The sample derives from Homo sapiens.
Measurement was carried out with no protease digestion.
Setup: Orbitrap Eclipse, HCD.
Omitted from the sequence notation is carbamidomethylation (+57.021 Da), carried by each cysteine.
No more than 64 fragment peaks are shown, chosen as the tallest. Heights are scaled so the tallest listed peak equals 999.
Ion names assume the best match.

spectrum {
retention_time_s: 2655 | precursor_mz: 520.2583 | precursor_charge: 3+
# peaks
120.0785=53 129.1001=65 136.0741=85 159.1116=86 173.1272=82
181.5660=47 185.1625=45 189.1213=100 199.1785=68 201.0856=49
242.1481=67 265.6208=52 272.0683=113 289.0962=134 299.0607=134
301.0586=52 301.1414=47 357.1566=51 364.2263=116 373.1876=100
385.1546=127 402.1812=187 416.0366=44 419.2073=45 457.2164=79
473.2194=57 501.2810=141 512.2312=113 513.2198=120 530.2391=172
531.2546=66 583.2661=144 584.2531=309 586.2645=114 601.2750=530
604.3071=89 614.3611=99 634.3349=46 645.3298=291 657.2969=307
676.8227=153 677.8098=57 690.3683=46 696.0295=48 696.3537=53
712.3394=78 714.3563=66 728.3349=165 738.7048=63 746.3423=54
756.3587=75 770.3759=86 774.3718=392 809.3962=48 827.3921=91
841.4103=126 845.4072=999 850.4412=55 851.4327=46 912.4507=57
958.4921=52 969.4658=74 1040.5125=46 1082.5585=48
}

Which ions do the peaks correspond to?
y2+ +AV (189.1213), y6+ (645.3298), y7+ +E (774.3718), y8+ +A (845.4072), y9+ +I (958.4921), b2+ +QC (289.0962), b3+ +I (402.1812), b4+ +Q (530.2391), b5+ +A (601.2750), b6+ +I (714.3563), y7-H2O+ (756.3587), y8-H2O+ (827.3921), b2-NH3+ (272.0683), b3-NH3+ (385.1546), b4-H2O+ (512.2312), b5-H2O+ (583.2661), b5-NH3+ (584.2531), b6-H2O+ (696.3537), b12-H2O++ (676.8227), b13-H2O++ (712.3394), AE internal (201.0856), IQ internal (242.1481), NRAD internal (457.2164), CIQA internal (473.2194)

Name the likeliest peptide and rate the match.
{"QCIQAIAENRADAV": "almost certain, 99%"}

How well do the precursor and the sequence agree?
Theoretical m/z 520.2596; mass error -2.5 ppm.

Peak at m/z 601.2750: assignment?
Peak m/z 601.2750 -> b5+: the first 5 residues (QCIQA), charge 1+.